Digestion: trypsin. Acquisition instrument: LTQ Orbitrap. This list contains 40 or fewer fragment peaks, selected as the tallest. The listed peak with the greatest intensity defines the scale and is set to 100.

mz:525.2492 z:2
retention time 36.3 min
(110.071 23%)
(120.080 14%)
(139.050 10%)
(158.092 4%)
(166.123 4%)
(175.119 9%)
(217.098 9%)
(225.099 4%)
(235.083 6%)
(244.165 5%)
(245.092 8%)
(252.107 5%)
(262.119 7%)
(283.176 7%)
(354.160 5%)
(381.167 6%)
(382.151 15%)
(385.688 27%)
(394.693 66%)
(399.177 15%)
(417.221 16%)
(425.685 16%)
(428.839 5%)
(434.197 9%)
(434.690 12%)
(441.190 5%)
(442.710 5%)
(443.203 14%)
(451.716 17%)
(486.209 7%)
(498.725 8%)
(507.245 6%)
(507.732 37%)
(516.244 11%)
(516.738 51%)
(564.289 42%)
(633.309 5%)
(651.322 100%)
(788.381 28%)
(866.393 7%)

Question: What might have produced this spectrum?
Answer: FNHSFGNAR
Reliability: 99%

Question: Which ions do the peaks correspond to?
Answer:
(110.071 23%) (immonium H)
(120.080 14%) (immonium F)
(139.050 10%) (n/a)
(158.092 4%) (y1-NH3)
(166.123 4%) (n/a)
(175.119 9%) (y1)
(217.098 9%) (n/a)
(225.099 4%) (HS internal)
(235.083 6%) (n/a)
(244.165 5%) (n/a)
(245.092 8%) (b2-NH3)
(252.107 5%) (NH internal)
(262.119 7%) (b2)
(283.176 7%) (n/a)
(354.160 5%) (n/a)
(381.167 6%) (b3-H2O)
(382.151 15%) (b3-NH3)
(385.688 27%) (y7-H2O++)
(394.693 66%) (y7++)
(399.177 15%) (b3)
(417.221 16%) (y4)
(425.685 16%) (n/a)
(428.839 5%) (n/a)
(434.197 9%) (n/a)
(434.690 12%) (n/a)
(441.190 5%) (n/a)
(442.710 5%) (y8-H2O++)
(443.203 14%) (y8-NH3++)
(451.716 17%) (y8++)
(486.209 7%) (b4)
(498.725 8%) (n/a)
(507.245 6%) (n/a)
(507.732 37%) (n/a)
(516.244 11%) (precursor-H2O++)
(516.738 51%) (precursor-NH3++)
(564.289 42%) (y5)
(633.309 5%) (y6-H2O)
(651.322 100%) (y6)
(788.381 28%) (y7)
(866.393 7%) (n/a)

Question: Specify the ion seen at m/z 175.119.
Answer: The annotation at m/z 175.119 is y1, which stands for the last residue (R), charge 1+.

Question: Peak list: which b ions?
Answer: b2, b3 and b4.

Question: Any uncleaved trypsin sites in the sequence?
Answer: Missed cleavages: none.